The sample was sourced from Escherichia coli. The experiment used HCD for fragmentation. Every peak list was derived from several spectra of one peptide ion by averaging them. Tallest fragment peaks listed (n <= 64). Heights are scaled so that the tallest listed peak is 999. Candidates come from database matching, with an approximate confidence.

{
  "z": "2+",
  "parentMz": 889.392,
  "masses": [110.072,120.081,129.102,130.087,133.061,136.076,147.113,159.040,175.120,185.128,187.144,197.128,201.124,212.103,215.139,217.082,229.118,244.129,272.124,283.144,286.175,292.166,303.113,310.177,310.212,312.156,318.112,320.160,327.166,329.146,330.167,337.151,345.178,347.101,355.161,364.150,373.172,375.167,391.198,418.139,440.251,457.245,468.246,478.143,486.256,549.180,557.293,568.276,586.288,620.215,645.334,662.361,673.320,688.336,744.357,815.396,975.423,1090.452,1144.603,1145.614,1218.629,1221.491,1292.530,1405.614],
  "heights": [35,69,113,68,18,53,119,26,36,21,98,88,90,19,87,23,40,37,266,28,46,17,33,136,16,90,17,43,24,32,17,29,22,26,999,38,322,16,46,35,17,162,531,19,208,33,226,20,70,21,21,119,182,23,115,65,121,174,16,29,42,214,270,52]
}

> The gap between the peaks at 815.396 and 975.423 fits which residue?
The spacing of 160.027 matches cysteine (C) with carbamidomethylation, whose residue mass is 160.031.

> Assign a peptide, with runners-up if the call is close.
[Carbamyl]-DITLAMDC[Carbamidomethyl]AASEFYK
Certainty: secure, 99%

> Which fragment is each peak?
355.16 b3-18
468.25 b4-18
373.17 b3
1292.53 y11
272.12 b2
557.29 b5
1221.49 y10
486.26 b4
673.32 y5
1090.45 y9
457.25 y3
310.18 y2
975.42 y8
147.11 y1
744.36 y6
129.10 y1-18
187.14 int. IT-28
197.13 int. IT-18
215.14 int. IT
586.29 y4
120.08 imm F
130.09 y1-17
815.40 y7
136.08 imm Y
1405.61 y12
286.18 int. TLA
364.15 int. SEF
244.13 a2
418.14 int. DC[Carbamidomethyl]AA
303.11 int. C[Carbamidomethyl]AA
347.10 int. DC[Carbamidomethyl]A
159.04 b1
688.34 b6
217.08 int. SE
345.18 a3
185.13 int. LA
568.28 y4-18
478.14 int. AMDC[Carbamidomethyl]
292.17 y2-18
318.11 int. AMD

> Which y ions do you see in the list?
y1, y2, y3, y4, y5, y6, y7, y8, y9, y10, y11 and y12.

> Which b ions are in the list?
b1, b2, b3, b4, b5 and b6.